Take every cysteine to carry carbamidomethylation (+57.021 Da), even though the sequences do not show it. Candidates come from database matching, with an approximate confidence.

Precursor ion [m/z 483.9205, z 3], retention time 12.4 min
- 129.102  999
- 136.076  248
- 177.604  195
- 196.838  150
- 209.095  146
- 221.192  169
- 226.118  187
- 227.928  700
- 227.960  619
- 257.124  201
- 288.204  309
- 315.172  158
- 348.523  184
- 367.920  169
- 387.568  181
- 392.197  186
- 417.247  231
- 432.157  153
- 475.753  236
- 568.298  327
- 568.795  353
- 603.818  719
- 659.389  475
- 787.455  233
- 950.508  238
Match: DKAGQYQNKELR
Posterior probability: 0.99
Error: +1.7 ppm
Intensity explained: 50%
Cleavages seen: 7 of 11
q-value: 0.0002
Taxon: Heterocephalus glaber
Assigned peaks:
136.076  Y immonium
226.118  b2-H2O
257.124  int. AGQ
288.204  y2
315.172  b3
417.247  y3
475.753  y7++
568.298  y9++
568.795  y9++ M+1
603.818  y10++
659.389  y5
787.455  y6
950.508  y7

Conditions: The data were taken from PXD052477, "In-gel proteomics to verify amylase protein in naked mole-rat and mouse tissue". The study covers Mus musculus and Heterocephalus glaber. Sample details: extract: in-gel tryptic digest. Enzyme: trypsin. Instrument and fragmentation method: Orbitrap Exploris 480, HCD.